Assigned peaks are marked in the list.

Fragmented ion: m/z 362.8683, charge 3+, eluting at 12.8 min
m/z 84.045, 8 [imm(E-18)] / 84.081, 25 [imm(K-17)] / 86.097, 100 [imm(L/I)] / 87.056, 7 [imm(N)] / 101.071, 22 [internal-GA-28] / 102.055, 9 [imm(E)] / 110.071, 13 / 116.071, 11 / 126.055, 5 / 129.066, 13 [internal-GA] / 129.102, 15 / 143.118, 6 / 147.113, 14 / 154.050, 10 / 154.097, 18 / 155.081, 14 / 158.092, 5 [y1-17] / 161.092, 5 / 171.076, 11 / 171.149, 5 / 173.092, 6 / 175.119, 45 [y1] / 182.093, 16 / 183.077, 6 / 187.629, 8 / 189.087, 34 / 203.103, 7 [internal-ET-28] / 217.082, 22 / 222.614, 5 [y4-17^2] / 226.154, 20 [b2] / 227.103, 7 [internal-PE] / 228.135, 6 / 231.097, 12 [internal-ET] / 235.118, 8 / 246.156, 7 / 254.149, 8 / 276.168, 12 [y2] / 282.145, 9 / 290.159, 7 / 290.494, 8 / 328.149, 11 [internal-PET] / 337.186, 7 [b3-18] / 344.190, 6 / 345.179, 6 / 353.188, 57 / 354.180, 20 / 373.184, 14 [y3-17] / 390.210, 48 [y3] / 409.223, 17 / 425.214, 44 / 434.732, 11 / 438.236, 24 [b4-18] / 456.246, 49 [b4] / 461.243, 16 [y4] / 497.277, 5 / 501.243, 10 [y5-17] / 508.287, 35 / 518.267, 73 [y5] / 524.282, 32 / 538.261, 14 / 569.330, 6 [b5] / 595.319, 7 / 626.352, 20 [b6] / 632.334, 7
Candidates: {"KPETLGANTR": "very high, 99%"}
Modifications: none | Chemical formula: C45H79N15O16 | Backbone bonds with an ion: 7 of 9 | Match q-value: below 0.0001 | From protein: UDP-glucuronosyltransferase (MGC152010, A0A3Q1MKS1) | Location: 343-352 | Organism: Bos taurus | Measured neutral mass: 1085.583 Da | Order not shown by the fragments: K1-P2, E3-T4

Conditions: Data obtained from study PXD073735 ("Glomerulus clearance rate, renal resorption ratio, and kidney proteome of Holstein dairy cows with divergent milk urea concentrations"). Taxon: Bos taurus. Conditions of this sample: strain: German Holstein; material: kidney cortex and medulla; medium: total mixed ration, 15% crude protein. The protease used was trypsin. Spectra were acquired on Q Exactive HF.